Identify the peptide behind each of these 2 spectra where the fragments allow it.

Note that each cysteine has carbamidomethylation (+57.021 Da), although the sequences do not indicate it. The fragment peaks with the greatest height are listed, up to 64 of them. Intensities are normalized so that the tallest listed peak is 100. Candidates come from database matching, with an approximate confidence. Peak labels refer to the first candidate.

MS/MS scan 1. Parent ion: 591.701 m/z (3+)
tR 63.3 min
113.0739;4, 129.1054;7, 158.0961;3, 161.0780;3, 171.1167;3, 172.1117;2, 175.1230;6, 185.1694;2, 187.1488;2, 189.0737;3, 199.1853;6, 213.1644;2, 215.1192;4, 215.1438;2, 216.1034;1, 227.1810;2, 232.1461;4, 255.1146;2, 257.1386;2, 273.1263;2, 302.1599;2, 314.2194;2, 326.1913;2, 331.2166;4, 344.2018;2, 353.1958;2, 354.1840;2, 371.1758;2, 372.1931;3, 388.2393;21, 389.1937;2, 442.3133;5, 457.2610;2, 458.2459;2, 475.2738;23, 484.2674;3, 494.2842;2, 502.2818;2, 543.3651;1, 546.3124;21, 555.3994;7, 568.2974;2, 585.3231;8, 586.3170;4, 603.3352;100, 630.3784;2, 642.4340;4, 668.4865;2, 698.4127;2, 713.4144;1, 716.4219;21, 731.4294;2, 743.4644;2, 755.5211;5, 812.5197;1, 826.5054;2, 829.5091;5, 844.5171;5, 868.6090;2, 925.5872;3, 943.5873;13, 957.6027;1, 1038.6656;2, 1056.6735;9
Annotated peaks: {"y(7) 2+": 302.1599}
Peptide candidates:
1. AFKRKTLVLIGASGVGR [60%]
2. anything else [40%]

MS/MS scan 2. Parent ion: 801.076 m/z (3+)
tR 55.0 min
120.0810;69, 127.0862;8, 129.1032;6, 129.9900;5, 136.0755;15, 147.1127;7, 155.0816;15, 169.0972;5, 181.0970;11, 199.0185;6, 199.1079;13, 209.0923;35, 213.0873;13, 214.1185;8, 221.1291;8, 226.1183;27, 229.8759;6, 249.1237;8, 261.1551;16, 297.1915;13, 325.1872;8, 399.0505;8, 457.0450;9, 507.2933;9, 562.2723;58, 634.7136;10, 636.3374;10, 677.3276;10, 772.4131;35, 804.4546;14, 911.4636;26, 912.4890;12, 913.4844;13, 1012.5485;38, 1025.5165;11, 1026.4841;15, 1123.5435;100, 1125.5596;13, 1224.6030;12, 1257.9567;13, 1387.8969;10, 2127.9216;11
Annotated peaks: {"y(1) +K": 147.1127, "y(2) +N": 261.1551, "y(4) +FV": 507.2933, "y(5) +E": 636.3374, "y(7) +FQ": 911.4636, "y(8) +D": 1026.4841, "y(9) +P": 1123.5435, "y(9) 2+": 562.2723, "y(10) +T": 1224.6030, "y(1)-H2O": 129.1032, "y(11)-H2O 2+": 677.3276, "b(2)-H2O": 209.0923, "b(9)-H2O": 913.4844, "b(10)-H2O": 1012.5485, "a(2)": 199.1079, "internal-PN[Deamidated]": 213.0873, "internal-VN": 214.1185, "internal-FT-CO": 221.1291, "internal-FT": 249.1237, "immonium F": 120.0810}
Peptide candidates:
1. EPPPKLPN[Deamidated]GVFTPDFQEFVNK [90%]

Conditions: Biological source: Homo sapiens. Fragmentation used: HCD.